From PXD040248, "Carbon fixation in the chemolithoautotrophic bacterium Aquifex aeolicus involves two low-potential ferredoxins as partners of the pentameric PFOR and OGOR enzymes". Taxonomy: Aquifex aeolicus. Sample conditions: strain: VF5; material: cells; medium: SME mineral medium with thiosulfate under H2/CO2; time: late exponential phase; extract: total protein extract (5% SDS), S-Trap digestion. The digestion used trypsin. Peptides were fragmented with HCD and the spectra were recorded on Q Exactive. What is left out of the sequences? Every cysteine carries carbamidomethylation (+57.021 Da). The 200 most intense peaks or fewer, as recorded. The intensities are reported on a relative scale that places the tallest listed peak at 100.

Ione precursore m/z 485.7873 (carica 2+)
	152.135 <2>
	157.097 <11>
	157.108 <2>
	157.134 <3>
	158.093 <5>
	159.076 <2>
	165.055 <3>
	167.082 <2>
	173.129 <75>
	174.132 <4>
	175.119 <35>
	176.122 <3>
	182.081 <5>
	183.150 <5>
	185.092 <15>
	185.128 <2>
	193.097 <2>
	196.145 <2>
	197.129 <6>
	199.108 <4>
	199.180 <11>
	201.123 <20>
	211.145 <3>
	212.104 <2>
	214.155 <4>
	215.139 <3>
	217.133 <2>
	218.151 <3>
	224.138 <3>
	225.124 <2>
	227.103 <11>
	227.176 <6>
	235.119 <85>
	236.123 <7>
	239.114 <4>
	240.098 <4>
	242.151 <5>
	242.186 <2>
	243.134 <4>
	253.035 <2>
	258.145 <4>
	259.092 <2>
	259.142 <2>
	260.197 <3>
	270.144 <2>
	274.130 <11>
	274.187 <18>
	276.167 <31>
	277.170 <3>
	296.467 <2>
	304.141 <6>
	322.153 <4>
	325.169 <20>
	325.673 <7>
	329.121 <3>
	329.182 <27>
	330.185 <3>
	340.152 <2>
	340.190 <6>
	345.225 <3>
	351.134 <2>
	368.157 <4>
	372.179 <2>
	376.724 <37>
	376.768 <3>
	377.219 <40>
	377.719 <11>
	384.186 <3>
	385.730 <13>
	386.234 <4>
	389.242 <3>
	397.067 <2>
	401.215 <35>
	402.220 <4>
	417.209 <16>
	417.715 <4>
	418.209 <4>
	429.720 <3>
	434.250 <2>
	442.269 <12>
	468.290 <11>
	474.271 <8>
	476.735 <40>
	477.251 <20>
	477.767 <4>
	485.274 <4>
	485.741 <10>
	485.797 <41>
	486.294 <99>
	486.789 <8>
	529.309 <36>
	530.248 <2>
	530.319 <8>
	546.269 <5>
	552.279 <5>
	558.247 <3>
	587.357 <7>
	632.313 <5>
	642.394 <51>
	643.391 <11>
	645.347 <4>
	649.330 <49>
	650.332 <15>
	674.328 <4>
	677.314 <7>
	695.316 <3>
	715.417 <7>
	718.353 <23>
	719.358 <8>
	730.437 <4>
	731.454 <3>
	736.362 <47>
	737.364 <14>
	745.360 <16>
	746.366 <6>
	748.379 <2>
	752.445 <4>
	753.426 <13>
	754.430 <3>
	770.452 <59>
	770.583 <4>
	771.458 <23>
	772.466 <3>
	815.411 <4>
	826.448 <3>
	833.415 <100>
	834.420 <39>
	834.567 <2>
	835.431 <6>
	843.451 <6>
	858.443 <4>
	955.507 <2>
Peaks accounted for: 173.129 = a2, 770.452 = y6, 642.394 = y5, 377.219 = y6-NH3^2+, 376.724 = y6-H2O^2+, 529.309 = y4, 401.215 = y3, 175.119 = y1, 329.182 = b3, 771.458 = y6 13C, 201.123 = b2, 753.426 = y6-NH3, 385.730 = y6^2+, 442.269 = b4, 377.719 = y6-NH3^2+ 13C, 158.093 = y1-NH3, 402.220 = y3 13C, 386.234 = y6^2+ 13C, 174.132 = a2 13C, 752.445 = y6-H2O, 330.185 = b3 13C, 754.430 = y6-NH3 13C, 772.466 = y6 13C2, 384.186 = y3-NH3, 176.122 = y1 13C, 157.108 = y1-H2O
Peptide matches: {"SIQIKPER": "99%"}
Modified residues: none | Precursor error: -0.7 ppm | Matched intensity: 33% | Backbone bonds with an ion: 5 of 7 | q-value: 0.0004 | Protein match: Valine--tRNA ligase (valS, O67411) | Measured neutral mass: 969.560 Da